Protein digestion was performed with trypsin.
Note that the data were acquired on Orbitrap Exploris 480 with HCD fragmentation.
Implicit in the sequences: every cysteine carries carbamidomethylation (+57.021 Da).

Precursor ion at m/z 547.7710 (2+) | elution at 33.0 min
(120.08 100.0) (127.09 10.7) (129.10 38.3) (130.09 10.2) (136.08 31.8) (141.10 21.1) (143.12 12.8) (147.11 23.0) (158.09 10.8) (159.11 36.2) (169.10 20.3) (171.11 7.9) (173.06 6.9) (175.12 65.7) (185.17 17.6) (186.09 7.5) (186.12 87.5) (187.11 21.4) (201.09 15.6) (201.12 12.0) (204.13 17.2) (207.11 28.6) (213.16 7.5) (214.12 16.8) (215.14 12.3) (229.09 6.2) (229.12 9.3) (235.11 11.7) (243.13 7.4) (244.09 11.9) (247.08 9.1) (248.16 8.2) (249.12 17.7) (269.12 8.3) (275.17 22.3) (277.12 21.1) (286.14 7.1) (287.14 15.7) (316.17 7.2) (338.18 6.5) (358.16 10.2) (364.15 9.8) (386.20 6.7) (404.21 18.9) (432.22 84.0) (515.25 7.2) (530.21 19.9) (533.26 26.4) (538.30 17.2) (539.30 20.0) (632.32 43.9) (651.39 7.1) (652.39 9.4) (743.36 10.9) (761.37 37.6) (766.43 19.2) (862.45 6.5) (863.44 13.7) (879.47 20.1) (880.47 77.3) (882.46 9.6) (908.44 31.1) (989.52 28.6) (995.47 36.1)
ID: VSFEVEEAGK
Confidence: 99%
Alternative assignments: -
Monoisotopic mass: 1093.5292 Da | Error: -1.6 ppm | Matched intensity: 45% | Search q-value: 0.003 | Observed mass: 1093.527 Da | Residues whose order the peaks leave open: none
Peak annotations:
m/z 120.08: Imm-F
m/z 186.12: y2-H2O
m/z 632.32: y6
m/z 129.10: y1-H2O
m/z 761.37: y7
m/z 159.11: a2
m/z 995.47: y9
m/z 908.44: y8
m/z 533.26: y5
m/z 147.11: y1
m/z 275.17: y3
m/z 187.11: b2
m/z 169.10: b2-H2O
m/z 404.21: y4
m/z 204.13: y2
m/z 743.36: y7-H2O
m/z 358.16: EVE internal
m/z 130.09: y1-NH3
m/z 364.15: SFE internal
m/z 515.25: y5-H2O
m/z 316.17: b3-H2O
m/z 386.20: y4-H2O